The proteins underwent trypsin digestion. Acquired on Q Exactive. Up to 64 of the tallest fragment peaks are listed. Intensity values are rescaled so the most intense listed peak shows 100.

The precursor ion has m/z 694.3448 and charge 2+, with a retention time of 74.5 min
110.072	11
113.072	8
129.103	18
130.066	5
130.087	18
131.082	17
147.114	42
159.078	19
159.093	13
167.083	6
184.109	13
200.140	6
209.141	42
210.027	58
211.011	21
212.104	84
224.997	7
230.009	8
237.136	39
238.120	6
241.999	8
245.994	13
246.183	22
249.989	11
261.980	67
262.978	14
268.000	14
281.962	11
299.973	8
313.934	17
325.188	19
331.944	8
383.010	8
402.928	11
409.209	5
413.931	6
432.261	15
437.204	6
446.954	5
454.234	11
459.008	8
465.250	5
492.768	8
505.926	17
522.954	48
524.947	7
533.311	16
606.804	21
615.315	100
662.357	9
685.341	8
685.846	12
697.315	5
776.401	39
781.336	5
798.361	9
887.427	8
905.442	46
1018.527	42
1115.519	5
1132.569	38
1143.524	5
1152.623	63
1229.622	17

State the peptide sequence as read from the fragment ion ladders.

Charge 2+ and m/z 694.3448 put the neutral mass of the precursor at 1386.675 Da.

y series, read from the C-terminus, beginning at water plus a proton (19.018):
y1 147.114: +128.096 = K
y2 246.183: +99.069 = V
y3 432.261: +186.078 = W
y4 533.311: +101.050 = T
y5 662.357: +129.046 = E
y6 776.401: +114.044 = N
y7 905.442: +129.041 = E
y8 1018.527: +113.085 = L/I
y9 1132.569: +114.042 = N
y10 1229.622: +97.053 = P
Delta (MH+ - last y): 158.06 = possibly A + S, or G + T (order not shown)

These steps get as far as [158.06 Da]PNLENETWVK, leaving the gaps open. Mass does not tell L from I, so L stands for either.

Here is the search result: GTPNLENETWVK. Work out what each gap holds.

158.06 Da is GT, whose residues add up to 158.069.
The whole peptide comes to 1386.678 Da, against 1386.675 measured.

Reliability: 99%
Peak identities: {"y1": 147.11, "y2": 246.18, "y3": 432.26, "y4": 533.31, "y5": 662.36, "y6": 776.40, "y7": 905.44, "y8": 1018.53, "y9": 1132.57, "y10": 1229.62, "y10^2+": 615.32, "b2": 159.08, "y1-H2O": 129.10, "y1-NH3": 130.09, "y7-H2O": 887.43, "y10-NH3^2+": 606.80, "b3-H2O": 238.12, "b5-H2O": 465.25, "a2": 131.08, "parent-H2O^2+": 685.34, "int. PN-CO": 184.11, "int. PN": 212.10, "int. PNL": 325.19, "int. PNLE": 454.23, "int. PNLENE": 697.32, "immonium W": 159.09, "parent-H2O^2+ isotope": 685.85}